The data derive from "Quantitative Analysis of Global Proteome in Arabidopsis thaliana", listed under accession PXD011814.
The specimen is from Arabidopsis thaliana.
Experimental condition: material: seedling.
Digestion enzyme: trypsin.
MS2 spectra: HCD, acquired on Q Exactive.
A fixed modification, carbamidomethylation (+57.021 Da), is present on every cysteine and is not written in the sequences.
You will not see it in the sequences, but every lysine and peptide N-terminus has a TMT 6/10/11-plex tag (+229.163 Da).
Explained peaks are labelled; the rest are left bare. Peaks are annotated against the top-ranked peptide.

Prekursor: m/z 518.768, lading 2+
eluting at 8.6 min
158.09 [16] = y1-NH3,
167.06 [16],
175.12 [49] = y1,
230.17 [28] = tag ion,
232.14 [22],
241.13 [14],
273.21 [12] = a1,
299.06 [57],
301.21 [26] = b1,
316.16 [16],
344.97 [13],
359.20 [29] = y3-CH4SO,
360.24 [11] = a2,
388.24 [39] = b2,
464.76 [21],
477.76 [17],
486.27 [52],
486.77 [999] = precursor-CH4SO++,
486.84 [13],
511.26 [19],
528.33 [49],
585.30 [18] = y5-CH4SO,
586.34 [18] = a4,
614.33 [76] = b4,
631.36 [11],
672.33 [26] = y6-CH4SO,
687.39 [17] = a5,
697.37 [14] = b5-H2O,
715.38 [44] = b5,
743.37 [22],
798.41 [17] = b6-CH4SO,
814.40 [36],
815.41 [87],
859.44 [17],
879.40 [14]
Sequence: ASPETM(ox)R (90%)
Mods: oxidation on M6 | Chemical formula: C39[13C]4H74N11[15N]O15S | Theoretical neutral mass: 1035.5222 Da | Share of listed intensity explained: 74% | Order taken from the database: P3-E4